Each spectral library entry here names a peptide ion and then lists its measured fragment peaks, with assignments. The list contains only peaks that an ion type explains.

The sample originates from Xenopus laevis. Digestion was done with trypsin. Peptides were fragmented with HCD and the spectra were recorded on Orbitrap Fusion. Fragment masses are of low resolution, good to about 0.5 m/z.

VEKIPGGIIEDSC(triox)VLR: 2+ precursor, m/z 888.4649
[175.07, 39] [y1+]
[229.09, 5] [b2+]
[288.17, 100] [y2+]
[357.23, 13] [b3+]
[387.22, 17] [y3+]
[452.33, 11] [b4-H2O+]
[470.26, 37] [b4+]
[471.20, 8] [b4+ 13C]
[538.31, 3] [y4+]
[567.27, 3] [b5+]
[625.19, 3] [y5+]
[794.42, 5] [b8+]
[795.46, 3] [b8+ 13C]
[907.51, 4] [b9+]
[982.40, 4] [y8+]
[1152.59, 4] [y10+]
[1209.63, 3] [y11+]
[1210.51, 2] [y11+ 13C]
[1288.58, 3] [y12-H2O+]
[1306.60, 33] [y12+]
[1307.59, 24] [y12+ 13C]
Est. probability: 90%